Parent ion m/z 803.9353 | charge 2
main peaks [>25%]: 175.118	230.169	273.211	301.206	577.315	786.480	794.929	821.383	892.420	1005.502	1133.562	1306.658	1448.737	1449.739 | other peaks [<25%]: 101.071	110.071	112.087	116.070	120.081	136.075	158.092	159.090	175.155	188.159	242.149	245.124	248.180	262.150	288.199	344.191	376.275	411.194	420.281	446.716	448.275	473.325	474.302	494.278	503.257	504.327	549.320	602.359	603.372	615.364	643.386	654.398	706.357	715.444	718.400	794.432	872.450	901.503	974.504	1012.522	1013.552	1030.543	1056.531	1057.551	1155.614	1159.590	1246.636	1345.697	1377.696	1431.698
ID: [TMT6plex]-AFEEDAIQLVSR
Confidence: near certain, 99%
PTMs: a TMT 6/10/11-plex tag on the N-terminus
Elemental formula: C68[13C]4H116N17[15N]O23
Error: -0.3 ppm
Matched intensity: 68%
Cleavages seen: 11 of 11
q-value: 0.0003
Precursor neutral mass: 1605.856 Da
Order not fixed by the main ion series: none
Explained peaks: 101.071: Q immonium | 112.087: R-NH3 immonium | 120.081: F immonium | 158.092: y1-NH3 | 175.118: y1 | 230.169: whole tag | 242.149: int IQ | 245.124: y2-NH3 | 262.150: y2 | 273.211: a1 | 301.206: b1 | 344.191: y3-NH3 | 420.281: a2 | 448.275: b2 | 474.302: y4 | 549.320: a3 | 577.315: b3 | 602.359: y5 | 706.357: b4 | 715.444: y6 | 786.480: y7 | 794.929: p-H2O²⁺ | 821.383: b5 | 892.420: b6 | 901.503: y8 | 1005.502: b7 | 1030.543: y9 | 1133.562: b8 | 1159.590: y10 | 1246.636: b9 | 1306.658: y11

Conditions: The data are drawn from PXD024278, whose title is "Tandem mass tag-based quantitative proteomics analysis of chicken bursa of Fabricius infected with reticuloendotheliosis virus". This sample is of Gallus gallus origin. Conditions of this sample: strain: specific-pathogen-free chicken; material: bursa of Fabricius; fraction: 5. Protease used: trypsin. The peptide ions were fragmented by HCD; the mass spectrometer was Q Exactive Plus.